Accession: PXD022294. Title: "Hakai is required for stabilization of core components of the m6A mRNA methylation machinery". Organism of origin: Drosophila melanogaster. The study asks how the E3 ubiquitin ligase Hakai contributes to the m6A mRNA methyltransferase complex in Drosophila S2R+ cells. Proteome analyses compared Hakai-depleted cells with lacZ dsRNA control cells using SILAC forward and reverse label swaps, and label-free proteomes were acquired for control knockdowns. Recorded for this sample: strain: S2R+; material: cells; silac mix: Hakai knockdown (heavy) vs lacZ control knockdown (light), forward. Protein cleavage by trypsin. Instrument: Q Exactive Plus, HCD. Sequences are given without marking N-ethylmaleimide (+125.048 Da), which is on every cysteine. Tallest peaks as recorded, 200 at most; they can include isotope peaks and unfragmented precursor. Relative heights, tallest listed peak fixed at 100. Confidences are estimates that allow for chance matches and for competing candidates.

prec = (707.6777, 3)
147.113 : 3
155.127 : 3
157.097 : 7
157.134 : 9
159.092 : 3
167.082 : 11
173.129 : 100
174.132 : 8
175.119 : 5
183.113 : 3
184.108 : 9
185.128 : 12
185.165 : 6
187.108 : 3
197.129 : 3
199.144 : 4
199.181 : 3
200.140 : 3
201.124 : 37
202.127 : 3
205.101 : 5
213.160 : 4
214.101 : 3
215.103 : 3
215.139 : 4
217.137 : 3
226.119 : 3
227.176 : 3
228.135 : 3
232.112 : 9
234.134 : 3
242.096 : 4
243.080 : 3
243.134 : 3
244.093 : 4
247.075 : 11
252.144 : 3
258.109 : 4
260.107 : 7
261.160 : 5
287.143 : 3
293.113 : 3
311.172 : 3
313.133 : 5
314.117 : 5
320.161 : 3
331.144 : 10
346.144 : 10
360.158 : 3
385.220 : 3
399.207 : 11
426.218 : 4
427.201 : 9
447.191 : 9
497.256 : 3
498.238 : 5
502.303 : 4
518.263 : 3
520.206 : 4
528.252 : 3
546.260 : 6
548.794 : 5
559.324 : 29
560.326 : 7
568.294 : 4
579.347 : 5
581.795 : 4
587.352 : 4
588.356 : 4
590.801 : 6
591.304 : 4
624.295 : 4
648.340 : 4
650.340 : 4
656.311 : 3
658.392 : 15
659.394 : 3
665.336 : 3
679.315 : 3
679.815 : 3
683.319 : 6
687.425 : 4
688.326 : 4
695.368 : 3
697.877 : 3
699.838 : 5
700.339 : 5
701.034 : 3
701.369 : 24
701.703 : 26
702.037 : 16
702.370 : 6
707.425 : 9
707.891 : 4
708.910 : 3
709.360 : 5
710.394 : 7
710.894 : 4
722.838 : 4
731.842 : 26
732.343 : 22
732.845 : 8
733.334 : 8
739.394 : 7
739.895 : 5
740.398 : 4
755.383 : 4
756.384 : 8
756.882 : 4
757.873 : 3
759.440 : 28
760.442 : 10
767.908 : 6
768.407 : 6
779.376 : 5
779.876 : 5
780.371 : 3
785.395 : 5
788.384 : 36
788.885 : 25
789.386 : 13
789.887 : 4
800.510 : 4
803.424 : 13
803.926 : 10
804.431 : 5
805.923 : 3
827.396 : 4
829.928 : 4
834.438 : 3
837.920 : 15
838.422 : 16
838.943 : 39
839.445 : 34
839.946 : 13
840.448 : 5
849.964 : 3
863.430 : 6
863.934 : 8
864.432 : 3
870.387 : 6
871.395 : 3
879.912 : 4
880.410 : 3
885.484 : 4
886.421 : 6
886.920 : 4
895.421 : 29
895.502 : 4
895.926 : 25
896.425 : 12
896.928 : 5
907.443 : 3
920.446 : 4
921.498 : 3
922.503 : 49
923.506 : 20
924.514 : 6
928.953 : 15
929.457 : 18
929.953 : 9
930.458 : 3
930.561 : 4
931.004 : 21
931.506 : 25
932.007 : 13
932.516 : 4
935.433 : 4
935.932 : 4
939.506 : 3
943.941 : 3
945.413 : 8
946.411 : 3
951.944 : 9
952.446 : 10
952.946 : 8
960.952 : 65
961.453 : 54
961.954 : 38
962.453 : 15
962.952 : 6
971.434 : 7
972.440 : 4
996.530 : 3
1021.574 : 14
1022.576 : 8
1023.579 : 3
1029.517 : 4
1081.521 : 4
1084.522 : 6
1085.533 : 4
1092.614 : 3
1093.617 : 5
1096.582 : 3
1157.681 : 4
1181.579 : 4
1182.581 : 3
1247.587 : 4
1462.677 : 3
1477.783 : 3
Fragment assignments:
y1 +K	147.11
y3 +HT	385.22
y6 +NSM[Oxidation]	733.33
y7 +H	870.39
y8 +T	971.43
y9 +L	1084.52
y10 +Y	1247.59
y10++	624.30
y11++ +Q	688.33
y12 +S	1462.68
y12++	731.84
y13++ +L	788.38
y14++ +V	837.92
y16++ +MD	960.95
b2 +SI	201.12
b4 +MD	447.19
b5 +V	546.26
y3-H2O++	184.11
y8-CH4SO	907.44
y11-H2O++	679.32
y11-NH3++	679.82
y12-CH4SO++	699.84
y12-H2O++	722.84
y13-CH4SO++	756.38
y13-H2O++	779.38
y14-CH4SO++	805.92
y15-H2O++	886.42
y16-CH4SO++	928.95
y16-H2O++	951.94
b2-H2O	183.11
b5-H2O	528.25
a2	173.13
a5	518.26
internal-MDV	346.14
internal-IMD	360.16
a2 13C	174.13
b2 13C	202.13
y12-CH4SO++ 13C	700.34
y12++ 13C	732.34
y12++ 13C2	732.85
y13-CH4SO++ 13C	756.88
y13-H2O++ 13C	779.88
y13-H2O++ 13C2	780.37
y13++ 13C	788.89
y13++ 13C2	789.39
y13++ 13C3	789.89
y14++ 13C	838.42
y7 13C	871.40
y15-H2O++ 13C	886.92
y16-CH4SO++ 13C	929.46
y16-CH4SO++ 13C2	929.95
y16-CH4SO++ 13C3	930.46
y16-H2O++ 13C	952.45
y16-H2O++ 13C2	952.95
y16++ 13C	961.45
y16++ 13C2	961.95
y16++ 13C3	962.45
y8 13C	972.44
y9 13C	1085.53
Best candidate: SIMDVLSQYLTHNSM[Oxidation]HTK
ID confidence: 99%
Modifications: oxidation on M15
Chemical formula: C90H145N25O30S2
Theoretical neutral mass: 2120.0031 Da
Bond coverage: 12 of 17
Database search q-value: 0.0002
Order not shown by the fragments: S1-I2, M3-D4, N13-M15, H16-T17